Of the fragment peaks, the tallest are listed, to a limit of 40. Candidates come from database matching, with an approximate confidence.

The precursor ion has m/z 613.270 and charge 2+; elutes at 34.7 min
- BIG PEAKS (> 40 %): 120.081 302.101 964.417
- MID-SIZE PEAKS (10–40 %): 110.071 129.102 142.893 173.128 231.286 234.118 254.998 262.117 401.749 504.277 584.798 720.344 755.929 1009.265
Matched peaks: 504.28 (y4) | 720.34 (y6 +DT) | 964.42 (y8 +DE) | 262.12 (b2 +FN) | 120.08 (immonium F)
Interpretation: FNDEDTETVR
ID confidence: 90%
Lower-ranked matches: none close
Modified residues: none
Molecular formula: C50H76N14O22
Bonds covered: 3 of 9
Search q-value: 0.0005

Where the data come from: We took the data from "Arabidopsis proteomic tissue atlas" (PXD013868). Species sampled: Arabidopsis thaliana. The sample: strain: Columbia-0; genotype: wild type. The protease here was trypsin. Tandem mass spectra were obtained on Q Exactive HF by means of HCD fragmentation.